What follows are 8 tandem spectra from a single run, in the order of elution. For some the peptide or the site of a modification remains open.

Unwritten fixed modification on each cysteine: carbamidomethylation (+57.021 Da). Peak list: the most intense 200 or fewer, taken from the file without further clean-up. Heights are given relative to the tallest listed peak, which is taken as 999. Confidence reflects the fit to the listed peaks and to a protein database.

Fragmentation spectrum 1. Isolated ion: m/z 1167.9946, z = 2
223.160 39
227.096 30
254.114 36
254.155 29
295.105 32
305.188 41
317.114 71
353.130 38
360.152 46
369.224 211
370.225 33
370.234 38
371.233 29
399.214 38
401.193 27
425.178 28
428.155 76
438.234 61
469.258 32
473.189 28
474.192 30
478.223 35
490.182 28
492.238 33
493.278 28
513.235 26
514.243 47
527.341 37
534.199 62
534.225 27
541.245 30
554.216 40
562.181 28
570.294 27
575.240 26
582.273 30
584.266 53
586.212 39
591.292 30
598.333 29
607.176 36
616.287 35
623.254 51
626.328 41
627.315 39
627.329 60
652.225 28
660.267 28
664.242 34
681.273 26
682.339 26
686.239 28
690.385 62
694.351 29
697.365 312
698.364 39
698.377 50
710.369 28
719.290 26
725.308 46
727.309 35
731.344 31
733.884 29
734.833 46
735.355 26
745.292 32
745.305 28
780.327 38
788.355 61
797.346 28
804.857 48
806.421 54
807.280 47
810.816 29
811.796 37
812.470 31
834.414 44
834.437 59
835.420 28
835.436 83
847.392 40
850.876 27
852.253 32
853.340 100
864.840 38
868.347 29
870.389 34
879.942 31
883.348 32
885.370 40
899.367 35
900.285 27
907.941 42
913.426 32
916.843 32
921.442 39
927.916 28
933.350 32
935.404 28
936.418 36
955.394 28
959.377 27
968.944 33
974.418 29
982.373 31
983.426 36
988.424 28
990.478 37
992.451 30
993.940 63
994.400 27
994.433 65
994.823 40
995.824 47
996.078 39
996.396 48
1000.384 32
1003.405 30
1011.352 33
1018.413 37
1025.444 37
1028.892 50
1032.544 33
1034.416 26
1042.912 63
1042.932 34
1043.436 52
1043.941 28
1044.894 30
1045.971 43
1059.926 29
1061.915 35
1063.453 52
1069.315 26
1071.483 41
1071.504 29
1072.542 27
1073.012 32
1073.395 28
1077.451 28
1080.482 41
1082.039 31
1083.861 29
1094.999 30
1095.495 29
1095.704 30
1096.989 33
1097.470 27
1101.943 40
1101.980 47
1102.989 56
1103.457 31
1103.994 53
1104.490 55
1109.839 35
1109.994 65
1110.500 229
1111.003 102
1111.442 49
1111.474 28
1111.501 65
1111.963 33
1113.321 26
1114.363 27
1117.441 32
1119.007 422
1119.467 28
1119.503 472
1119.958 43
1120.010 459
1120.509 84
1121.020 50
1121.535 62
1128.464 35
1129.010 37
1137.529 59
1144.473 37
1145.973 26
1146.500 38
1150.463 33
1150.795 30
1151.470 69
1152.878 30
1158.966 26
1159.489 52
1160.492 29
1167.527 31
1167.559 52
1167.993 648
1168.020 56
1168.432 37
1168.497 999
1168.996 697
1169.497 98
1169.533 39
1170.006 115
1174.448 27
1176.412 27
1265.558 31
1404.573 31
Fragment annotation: a2 (223.160), y3 (369.224), y3 13C (370.225), FLAH internal (469.258), b4 (513.235), a5 (598.333), y5 (623.254), b5 (626.328), y11(2+) (664.242), b6 (697.365), b6 13C (698.364), b14-18(2+) (797.346), y14-18(2+) (810.816), b7 (834.437), y7 (853.340), b8 (921.442), y17-98(2+) (936.418), y8 (982.373), b18-98(2+) (983.426), b9-18 (990.478), y18-98(2+) (993.940), y18-17(2+) (1034.416), y18(2+) (1042.932), y18(2+) 13C (1043.436), y18(2+) 13C2 (1043.941), y19(2+) (1111.442), p-98(2+) (1119.007), p-98(2+) 13C (1119.503), p-98(2+) 13C2 (1120.010), p-98(2+) 13C3 (1120.509), b10 (1137.529), p-17(2+) (1159.489), p(2+) (1167.993), p(2+) 13C (1168.497), p(2+) 13C2 (1168.996), p(2+) 13C3 (1169.497)
Potential peptides:
  LHDFLAHSSEESEETSS[Phospho]PPR [85%]
  LHDFLAHSSEESEETS[Phospho]SPPR [10%]

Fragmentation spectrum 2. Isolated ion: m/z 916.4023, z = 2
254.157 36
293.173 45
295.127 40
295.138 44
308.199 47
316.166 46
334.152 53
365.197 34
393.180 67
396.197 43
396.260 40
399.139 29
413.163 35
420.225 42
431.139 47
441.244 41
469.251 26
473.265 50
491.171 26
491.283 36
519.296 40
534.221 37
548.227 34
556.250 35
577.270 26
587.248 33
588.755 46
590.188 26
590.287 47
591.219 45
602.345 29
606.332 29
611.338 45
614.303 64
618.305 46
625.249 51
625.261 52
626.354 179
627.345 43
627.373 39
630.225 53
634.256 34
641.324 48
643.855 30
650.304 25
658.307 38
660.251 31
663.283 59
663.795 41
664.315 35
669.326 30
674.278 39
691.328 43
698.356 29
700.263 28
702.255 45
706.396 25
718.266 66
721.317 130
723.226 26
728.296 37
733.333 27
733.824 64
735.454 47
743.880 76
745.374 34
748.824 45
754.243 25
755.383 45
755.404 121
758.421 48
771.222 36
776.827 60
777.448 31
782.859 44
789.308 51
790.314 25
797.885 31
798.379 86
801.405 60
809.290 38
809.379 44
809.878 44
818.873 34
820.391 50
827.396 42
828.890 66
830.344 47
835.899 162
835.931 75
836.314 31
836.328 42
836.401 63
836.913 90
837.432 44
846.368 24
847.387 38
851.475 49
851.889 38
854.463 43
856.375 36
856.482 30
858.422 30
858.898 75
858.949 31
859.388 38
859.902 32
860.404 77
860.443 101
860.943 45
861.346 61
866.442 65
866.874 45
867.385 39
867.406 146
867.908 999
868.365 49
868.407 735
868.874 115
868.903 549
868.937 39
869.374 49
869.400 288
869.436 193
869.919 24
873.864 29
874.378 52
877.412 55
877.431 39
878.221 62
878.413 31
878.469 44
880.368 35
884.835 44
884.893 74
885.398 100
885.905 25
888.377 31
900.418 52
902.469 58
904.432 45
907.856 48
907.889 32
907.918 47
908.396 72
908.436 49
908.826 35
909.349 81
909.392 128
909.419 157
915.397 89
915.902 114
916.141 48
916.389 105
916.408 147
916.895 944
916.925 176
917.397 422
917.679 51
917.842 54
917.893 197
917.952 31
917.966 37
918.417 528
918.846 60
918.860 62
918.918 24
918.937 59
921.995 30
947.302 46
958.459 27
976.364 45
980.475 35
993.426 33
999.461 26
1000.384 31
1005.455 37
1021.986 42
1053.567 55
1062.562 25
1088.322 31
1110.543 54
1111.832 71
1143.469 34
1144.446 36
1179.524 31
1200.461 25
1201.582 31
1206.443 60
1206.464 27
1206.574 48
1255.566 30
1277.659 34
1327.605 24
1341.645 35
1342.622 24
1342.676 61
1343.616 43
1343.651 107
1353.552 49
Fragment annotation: b4 (491.171), y6 (626.354), b7-98 (733.333), b13-17(2+) (748.824), y14-18(2+) (755.383), y7 (755.404), y8-17 (837.432), y8 (854.463), p-98(2+) (867.406), b8-98 (880.368), p-17(2+) (907.889), p(2+) (916.408), b10 (1206.443), y12 (1341.645)
Potential peptides:
  S[Phospho]HSVPENM[Oxidation]VEPPLSGR [35%]
  SHS[Phospho]VPENM[Oxidation]VEPPLSGR [25%]

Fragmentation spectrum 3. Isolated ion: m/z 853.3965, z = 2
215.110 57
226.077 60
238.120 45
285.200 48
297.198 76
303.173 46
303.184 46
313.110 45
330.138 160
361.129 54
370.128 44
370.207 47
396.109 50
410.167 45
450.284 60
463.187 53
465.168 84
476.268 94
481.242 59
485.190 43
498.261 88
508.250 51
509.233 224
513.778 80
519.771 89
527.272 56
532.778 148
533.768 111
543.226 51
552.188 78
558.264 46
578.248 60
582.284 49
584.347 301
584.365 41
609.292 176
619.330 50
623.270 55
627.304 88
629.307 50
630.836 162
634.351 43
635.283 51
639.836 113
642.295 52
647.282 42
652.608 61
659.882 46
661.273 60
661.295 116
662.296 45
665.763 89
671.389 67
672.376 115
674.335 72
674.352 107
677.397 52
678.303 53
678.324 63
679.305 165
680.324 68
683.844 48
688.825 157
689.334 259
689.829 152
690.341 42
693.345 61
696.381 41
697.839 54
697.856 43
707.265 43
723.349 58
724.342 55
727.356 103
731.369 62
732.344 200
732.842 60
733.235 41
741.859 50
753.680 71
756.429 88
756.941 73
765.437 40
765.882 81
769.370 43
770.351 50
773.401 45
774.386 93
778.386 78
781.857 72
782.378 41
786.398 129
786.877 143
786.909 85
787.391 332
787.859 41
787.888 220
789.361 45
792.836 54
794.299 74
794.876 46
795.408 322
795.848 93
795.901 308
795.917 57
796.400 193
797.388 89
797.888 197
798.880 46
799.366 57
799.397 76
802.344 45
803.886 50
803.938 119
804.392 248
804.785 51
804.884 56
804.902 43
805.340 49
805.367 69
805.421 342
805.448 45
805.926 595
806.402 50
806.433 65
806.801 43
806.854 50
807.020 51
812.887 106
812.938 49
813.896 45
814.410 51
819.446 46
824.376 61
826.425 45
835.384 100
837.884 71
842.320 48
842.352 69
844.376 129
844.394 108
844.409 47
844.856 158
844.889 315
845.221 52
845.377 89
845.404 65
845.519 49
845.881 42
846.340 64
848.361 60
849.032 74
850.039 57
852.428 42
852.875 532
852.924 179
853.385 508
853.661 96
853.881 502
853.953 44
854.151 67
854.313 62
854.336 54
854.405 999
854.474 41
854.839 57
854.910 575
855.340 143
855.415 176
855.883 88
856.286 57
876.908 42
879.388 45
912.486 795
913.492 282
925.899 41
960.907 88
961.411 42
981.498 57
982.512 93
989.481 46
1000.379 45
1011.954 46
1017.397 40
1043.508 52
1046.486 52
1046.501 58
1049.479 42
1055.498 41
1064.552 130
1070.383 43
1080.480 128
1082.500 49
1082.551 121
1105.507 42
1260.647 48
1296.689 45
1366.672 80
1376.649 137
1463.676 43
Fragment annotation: a2 (215.110), b2-17 (226.077), y2 (303.173), b3-17 (313.110), b3 (330.138), b4-17 (410.167), PVTS[Phospho] internal (465.168), b5-18 (508.250), b5-17 (509.233), y5 (584.347), b6-18 (609.292), b6 (627.304), y13-98(2+) (639.836), y13(2+) (688.825), y14(2+) (732.344), y14(2+) 13C (732.842), y15(2+) (789.361), b7 (794.299), p-18(2+) (844.394), p-17(2+) (844.889), y9 (912.486), y9 13C (913.492), y10-98 (981.498), b10-18 (1017.397), y11-98 (1082.551), y13 (1376.649), y14 (1463.676)
Potential peptides:
  QNSPVTS[Phospho]PGSSPLAQR [90%]

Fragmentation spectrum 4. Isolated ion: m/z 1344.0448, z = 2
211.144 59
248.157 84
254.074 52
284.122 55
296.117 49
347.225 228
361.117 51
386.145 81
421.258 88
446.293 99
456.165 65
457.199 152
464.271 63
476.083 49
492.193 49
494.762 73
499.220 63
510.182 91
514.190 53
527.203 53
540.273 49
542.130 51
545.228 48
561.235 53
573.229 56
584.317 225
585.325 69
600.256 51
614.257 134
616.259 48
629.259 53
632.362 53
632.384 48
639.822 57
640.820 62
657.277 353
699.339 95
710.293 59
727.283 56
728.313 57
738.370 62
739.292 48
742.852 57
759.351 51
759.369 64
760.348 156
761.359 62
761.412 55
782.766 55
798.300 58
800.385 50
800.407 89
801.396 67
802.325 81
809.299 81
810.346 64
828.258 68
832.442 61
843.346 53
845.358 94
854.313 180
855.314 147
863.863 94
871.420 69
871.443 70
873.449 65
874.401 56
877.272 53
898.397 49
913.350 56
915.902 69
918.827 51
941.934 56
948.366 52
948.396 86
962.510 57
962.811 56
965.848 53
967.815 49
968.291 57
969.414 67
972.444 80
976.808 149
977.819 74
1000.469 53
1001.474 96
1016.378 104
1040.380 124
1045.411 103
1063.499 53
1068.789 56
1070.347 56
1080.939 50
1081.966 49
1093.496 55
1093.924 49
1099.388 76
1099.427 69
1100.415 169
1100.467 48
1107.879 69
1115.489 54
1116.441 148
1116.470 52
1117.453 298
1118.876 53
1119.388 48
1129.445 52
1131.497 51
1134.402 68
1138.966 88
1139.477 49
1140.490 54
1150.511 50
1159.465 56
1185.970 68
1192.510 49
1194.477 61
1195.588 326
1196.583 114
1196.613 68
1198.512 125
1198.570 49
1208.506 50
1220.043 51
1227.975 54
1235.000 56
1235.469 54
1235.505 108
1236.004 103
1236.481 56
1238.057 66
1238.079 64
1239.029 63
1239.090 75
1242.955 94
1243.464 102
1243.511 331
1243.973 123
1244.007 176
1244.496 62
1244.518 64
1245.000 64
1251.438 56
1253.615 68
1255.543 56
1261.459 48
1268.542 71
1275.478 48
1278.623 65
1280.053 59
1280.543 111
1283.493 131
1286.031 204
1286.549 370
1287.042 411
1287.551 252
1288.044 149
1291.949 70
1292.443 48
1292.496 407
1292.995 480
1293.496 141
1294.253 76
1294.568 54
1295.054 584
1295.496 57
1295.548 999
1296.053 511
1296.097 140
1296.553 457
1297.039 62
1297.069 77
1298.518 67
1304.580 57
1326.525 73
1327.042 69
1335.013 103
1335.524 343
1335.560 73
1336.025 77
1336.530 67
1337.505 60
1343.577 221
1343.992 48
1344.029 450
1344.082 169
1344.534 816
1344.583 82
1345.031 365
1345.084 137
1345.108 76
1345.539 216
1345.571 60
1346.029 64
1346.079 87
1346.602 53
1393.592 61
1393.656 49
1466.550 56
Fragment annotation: b3-17 (296.117), y3 (421.258), b5 (457.199), y4 (584.317), y4 13C (585.325), b7 (657.277), y5 (699.339), b8-17 (727.283), y12-18(2+) (728.313), y6 (800.407), b9 (845.358), y7 (871.420), y15-17(2+) (913.350), y8 (1000.469), b11 (1099.388), y9 (1115.489), b12-98 (1116.441), y21-98(2+) (1138.966), y21-98(2+) 13C (1139.477), y20(2+) (1159.465), y22-18(2+) (1242.955), y22-18(2+) 13C (1243.464), y22-18(2+) 13C2 (1243.973), p-98(2+) (1295.054), p-98(2+) 13C (1295.548), p-98(2+) 13C2 (1296.053), p-98(2+) 13C3 (1296.553), p-18(2+) (1335.013), p-17(2+) (1335.524), p-17(2+) 13C (1336.025), p-17(2+) 13C2 (1336.530), p(2+) (1344.029), p(2+) 13C (1344.534), p(2+) 13C2 (1345.031), p(2+) 13C3 (1345.539)
Potential peptides:
  SPQGSAESTSS[Phospho]DKDDDEATDYVFR [70%]
  SPQGSAESTS[Phospho]SDKDDDEATDYVFR [20%]

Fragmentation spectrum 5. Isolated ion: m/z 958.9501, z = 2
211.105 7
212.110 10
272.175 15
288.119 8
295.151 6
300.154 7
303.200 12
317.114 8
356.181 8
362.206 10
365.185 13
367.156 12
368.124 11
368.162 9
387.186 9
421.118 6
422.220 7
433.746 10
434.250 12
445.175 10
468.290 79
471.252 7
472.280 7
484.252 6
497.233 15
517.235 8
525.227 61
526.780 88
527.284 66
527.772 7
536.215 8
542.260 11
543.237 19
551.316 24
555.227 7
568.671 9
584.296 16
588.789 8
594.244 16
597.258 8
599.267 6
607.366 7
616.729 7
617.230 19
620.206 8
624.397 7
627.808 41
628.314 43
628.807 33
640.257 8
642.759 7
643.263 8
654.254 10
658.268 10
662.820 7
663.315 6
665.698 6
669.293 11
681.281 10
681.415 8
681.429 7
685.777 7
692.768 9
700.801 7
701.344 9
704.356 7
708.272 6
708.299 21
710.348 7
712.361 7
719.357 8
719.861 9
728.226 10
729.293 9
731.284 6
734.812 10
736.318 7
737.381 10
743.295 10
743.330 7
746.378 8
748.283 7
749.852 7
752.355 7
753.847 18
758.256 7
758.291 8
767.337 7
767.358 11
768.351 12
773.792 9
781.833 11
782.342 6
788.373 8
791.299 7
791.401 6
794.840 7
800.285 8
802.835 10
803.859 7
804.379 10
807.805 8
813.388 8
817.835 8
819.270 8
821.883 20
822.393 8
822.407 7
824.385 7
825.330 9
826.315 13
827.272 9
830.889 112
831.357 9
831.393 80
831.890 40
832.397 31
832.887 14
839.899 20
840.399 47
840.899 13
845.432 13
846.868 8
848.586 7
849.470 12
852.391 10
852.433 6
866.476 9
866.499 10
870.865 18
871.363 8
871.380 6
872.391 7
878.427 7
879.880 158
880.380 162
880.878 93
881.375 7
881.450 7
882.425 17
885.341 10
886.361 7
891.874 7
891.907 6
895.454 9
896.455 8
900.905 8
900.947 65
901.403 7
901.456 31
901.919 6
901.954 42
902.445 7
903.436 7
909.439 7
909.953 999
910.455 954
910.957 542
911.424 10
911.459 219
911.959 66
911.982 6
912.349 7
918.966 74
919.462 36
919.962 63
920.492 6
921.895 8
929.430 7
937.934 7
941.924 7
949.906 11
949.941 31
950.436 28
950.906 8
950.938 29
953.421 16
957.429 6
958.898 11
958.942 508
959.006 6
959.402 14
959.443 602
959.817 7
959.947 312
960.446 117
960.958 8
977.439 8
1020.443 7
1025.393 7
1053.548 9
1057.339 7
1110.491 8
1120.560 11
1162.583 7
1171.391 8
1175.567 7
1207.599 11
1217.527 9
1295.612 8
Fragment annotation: y2 (272.175), b4-18 (365.185), y4 (468.290), y10(2+) (526.780), y10(2+) 13C (527.284), y11(2+) (584.296), y5-17 (607.366), y5 (624.397), y12(2+) (627.808), y12(2+) 13C (628.314), y6 (681.415), b8-98 (767.358), b9-98 (824.385), y8-17 (849.470), y8 (866.499), y17(2+) (903.436), p-98(2+) (909.953), p-98(2+) 13C (910.455), p-98(2+) 13C2 (910.957), p-98(2+) 13C3 (911.459), p-18(2+) (949.941), p-18(2+) 13C (950.436), p-18(2+) 13C2 (950.938), b10-98 (953.421), p(2+) (958.942), p(2+) 13C (959.443), p(2+) 13C2 (959.947), p(2+) 13C3 (960.446)
Potential peptides:
  [Gln->pyro-Glu]-QLSALS[Phospho]SDGEGQGRPVPR [50%]
  [Gln->pyro-Glu]-QLS[Phospho]ALSSDGEGQGRPVPR [35%]

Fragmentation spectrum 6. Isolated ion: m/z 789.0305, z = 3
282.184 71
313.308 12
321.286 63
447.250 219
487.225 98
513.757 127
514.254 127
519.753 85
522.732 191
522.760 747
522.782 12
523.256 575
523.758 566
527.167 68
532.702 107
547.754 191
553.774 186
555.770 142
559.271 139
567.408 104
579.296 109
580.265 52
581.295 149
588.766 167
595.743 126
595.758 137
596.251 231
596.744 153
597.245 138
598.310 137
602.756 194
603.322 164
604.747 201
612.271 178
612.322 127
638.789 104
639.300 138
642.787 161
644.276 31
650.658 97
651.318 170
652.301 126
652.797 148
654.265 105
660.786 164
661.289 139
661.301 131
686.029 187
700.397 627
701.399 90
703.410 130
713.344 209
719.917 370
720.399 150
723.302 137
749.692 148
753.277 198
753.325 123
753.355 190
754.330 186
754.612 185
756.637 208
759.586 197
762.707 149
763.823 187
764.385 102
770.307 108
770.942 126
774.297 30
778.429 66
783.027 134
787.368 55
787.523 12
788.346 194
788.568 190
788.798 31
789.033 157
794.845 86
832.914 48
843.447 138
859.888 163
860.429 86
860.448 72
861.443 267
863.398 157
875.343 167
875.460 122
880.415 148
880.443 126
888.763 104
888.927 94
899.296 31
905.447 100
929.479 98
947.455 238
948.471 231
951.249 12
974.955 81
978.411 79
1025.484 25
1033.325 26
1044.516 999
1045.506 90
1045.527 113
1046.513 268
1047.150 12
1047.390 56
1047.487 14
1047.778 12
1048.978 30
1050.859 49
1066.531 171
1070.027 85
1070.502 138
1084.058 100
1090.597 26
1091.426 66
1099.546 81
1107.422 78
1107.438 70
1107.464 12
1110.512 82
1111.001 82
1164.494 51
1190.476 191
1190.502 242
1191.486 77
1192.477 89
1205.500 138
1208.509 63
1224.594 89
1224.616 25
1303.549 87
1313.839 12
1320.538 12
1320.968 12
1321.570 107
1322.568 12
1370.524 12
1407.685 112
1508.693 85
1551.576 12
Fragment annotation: y10-18(2+) (513.757), y10-17(2+) (514.254), y10(2+) (522.760), b11-98(2+) (555.770), y11(2+) (579.296), b11-18(2+) (595.743), b11(2+) (604.747), b12-18(2+) (652.301), b12-18(2+) 13C (652.797), b12(2+) (661.301), y7 (700.397), y7 13C (701.399), b14(2+) (753.325), p-18(3+) (783.027), p(3+) (789.033), y8 (860.429), b9-98 (880.443), y9 (947.455), y18(2+) (974.955), b9 (978.411), y10 (1044.516), y10 13C (1045.527), b10 (1107.438), b11-98 (1110.512), b11-18 (1190.502), b11 (1208.509), b12-18 (1303.549), b12 (1321.570), b12 13C (1322.568), b14-98 (1407.685)
Potential peptides:
  VSMVHGS[Phospho]SLETLPSCPAVTGQK [45%]
  VSMVHGSS[Phospho]LETLPSCPAVTGQK [25%]
  VS[Phospho]MVHGSSLETLPSCPAVTGQK [15%]

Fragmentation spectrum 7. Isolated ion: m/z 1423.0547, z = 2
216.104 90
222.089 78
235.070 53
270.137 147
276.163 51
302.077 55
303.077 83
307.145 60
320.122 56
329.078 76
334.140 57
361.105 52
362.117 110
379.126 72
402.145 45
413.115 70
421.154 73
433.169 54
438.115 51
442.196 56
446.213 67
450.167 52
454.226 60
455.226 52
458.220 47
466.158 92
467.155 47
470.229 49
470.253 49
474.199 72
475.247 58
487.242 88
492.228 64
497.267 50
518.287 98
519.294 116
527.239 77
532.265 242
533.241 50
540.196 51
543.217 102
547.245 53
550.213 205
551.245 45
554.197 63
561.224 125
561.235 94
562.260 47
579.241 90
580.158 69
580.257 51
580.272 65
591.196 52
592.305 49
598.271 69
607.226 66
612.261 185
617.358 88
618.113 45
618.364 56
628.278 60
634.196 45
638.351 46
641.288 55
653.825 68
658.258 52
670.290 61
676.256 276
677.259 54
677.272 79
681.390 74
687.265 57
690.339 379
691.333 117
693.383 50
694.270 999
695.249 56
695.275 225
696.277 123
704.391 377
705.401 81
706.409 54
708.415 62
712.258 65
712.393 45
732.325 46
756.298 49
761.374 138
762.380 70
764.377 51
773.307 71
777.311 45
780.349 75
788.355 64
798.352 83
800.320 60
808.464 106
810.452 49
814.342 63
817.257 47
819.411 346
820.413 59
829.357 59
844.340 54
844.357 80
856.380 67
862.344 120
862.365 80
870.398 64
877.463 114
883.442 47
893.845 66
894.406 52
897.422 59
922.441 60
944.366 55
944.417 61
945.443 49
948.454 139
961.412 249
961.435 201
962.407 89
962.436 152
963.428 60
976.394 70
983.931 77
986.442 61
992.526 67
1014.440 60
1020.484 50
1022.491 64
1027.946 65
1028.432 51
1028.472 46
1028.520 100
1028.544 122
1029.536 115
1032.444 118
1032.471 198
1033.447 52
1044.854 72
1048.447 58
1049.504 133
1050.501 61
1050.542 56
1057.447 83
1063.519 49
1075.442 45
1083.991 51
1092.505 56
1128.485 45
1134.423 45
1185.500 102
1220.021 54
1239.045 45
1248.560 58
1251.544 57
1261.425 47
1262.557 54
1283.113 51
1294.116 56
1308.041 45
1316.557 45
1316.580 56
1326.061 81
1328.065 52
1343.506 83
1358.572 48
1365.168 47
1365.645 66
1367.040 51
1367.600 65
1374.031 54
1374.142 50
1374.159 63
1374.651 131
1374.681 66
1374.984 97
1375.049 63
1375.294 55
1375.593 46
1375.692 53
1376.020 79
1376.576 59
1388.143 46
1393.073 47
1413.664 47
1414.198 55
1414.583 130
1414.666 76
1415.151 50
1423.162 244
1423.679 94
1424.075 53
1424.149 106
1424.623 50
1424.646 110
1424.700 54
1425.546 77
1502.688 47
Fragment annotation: y2 (276.163), b4 (379.126), PAVAD internal (454.226), b5 (466.158), y4 (518.287), a6 (551.245), b6-18 (561.235), b6 (579.241), y5 (617.358), y5 13C (618.364), b7-18 (676.256), b7-18 13C (677.259), b7 (694.270), b7 13C (695.275), b7 13C2 (696.277), y6 (704.391), y6 13C (705.401), y6 13C2 (706.409), b8-18 (773.307), y7 (819.411), y7 13C (820.413), b9-18 (844.357), b9 (862.365), y16-98(2+) (893.845), b10-64 (897.422), y8 (948.454), b10 (961.435), b10 13C (962.436), b11-18 (1014.440), b11 (1032.471), y9 (1049.504), y9 13C (1050.501)
Potential peptides:
  SGSM[Oxidation]SLDPAVADGS[Phospho]ES[Phospho]ETEDSVLETR [95%]

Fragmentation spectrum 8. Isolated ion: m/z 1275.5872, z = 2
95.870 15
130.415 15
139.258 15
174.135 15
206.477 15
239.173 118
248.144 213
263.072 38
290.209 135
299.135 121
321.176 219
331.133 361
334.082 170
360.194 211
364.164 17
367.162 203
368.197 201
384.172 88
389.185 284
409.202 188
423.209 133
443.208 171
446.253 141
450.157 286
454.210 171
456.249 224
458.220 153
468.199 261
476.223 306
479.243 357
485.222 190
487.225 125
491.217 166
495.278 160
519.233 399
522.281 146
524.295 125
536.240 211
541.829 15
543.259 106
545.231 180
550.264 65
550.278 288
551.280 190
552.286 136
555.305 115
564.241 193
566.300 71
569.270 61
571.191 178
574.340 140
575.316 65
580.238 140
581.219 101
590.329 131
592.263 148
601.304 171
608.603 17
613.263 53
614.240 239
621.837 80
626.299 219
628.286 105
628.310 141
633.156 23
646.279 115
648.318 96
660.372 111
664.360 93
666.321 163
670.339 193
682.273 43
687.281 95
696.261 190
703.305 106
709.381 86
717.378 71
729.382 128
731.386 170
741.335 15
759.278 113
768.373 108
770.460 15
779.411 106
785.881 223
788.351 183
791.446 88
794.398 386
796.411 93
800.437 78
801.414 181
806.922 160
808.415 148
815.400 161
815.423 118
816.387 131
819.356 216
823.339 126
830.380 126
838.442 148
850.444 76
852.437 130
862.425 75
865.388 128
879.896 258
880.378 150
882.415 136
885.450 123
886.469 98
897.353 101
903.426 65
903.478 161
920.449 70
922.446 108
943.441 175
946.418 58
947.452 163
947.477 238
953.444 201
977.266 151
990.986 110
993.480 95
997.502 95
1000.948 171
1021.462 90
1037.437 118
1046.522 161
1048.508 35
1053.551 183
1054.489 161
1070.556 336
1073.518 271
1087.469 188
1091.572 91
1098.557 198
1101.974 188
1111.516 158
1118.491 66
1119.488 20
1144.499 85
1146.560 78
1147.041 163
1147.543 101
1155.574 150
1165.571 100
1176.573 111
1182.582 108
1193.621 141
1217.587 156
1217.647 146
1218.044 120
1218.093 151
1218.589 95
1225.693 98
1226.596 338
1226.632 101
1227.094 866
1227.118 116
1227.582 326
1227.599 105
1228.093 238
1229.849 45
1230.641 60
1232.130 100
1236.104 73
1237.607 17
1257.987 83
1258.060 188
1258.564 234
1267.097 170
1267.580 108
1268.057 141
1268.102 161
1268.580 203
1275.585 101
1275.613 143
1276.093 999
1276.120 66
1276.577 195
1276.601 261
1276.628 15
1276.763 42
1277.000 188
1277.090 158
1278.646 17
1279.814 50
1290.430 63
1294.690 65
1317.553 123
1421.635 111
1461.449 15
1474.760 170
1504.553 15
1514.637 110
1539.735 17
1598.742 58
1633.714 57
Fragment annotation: y3 (321.176), b4-17 (468.199), y5 (479.243), b4 (485.222), y6 (550.278), y6 13C (551.280), y6 13C2 (552.286), b14-17(2+) (741.335), y8 (794.398), b9 (920.449), b18(2+) (1000.948), y21(2+) (1111.516), y23-98(2+) (1146.560), y22(2+) (1147.041), y22(2+) 13C (1147.543), y11 (1165.571), p-98(2+) (1226.596), p-98(2+) 13C (1227.094), p-98(2+) 13C2 (1227.599), p-98(2+) 13C3 (1228.093), p-17(2+) (1267.097), p(2+) (1275.585), y12 (1278.646)
Potential peptides:
  CPARPPPSGS[Phospho]QGLLEEMLAASSSK [45%]
  CPARPPPS[Phospho]GSQGLLEEMLAASSSK [40%]

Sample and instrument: Species sampled: Homo sapiens. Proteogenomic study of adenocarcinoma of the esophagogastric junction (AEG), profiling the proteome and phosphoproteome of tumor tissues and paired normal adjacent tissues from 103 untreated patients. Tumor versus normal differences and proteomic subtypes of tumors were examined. Proteins were proteolysed with trypsin. Mass spectrometer: autoflex.